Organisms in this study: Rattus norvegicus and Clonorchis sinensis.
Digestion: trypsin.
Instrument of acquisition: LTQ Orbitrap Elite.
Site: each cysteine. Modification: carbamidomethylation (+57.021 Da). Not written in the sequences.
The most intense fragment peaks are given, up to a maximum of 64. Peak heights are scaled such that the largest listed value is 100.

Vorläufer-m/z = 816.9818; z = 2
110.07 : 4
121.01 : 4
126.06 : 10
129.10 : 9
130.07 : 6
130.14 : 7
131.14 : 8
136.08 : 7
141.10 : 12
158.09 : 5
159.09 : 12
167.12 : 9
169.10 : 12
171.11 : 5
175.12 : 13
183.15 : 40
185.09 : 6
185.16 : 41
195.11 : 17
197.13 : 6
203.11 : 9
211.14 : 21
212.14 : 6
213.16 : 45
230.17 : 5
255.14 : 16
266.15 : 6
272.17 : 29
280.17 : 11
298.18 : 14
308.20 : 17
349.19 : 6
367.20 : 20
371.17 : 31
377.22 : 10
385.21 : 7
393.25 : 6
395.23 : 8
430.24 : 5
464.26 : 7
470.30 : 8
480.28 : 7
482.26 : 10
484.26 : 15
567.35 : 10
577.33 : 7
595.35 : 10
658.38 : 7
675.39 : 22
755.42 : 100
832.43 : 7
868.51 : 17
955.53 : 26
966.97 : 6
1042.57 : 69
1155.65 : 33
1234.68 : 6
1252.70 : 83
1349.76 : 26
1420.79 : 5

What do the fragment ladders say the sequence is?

The precursor has m/z 816.9818 and charge 2+, which gives a neutral mass of 1631.949 Da.

We read the y series from the C-terminus, starting from water plus a proton (19.018):
y1 175.12: +156.10 = R
y2 272.17: +97.05 = P
y ion 658.38: +386.21 = residues not identified by this step
y ion 755.42: +97.04 = P
y ion 868.51: +113.09 = L/I
y ion 955.53: +87.02 = S
y ion 1042.57: +87.04 = S
y ion 1155.65: +113.08 = L/I
y ion 1252.70: +97.05 = P
y ion 1349.76: +97.06 = P
y ion 1420.79: +71.03 = A
Remaining mass between the last y ion and MH+: 212.17 = possibly L/I + V

Together the steps give [212.17 Da]APPLSSLP[386.21 Da]PR, with each open stretch written as its mass. Read L as L or I.

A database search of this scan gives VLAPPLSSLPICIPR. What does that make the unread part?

212.17: VL, 212.152 by calculation
386.21: IC(cam)I, 386.199 by calculation
Peptide mass: 1631.943 Da (calculated).

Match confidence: confident
Fragment assignments: 141.10: int AP-CO, 158.09: y1-NH3, 169.10: int AP, 175.12: y1, 183.15: int PL-CO, 185.16: a2, 195.11: int PP, 211.14: int PL, 213.16: b2, 255.14: y2-NH3, 266.15: int APP, 272.17: y2, 298.18: int PLS, 308.20: int PPL, 371.17: int PIC, 658.38: y5, 675.39: y12++, 755.42: y6, 868.51: y7, 955.53: y8, 1042.57: y9, 1155.65: y10, 1234.68: y11-H2O, 1252.70: y11, 1349.76: y12, 1420.79: y13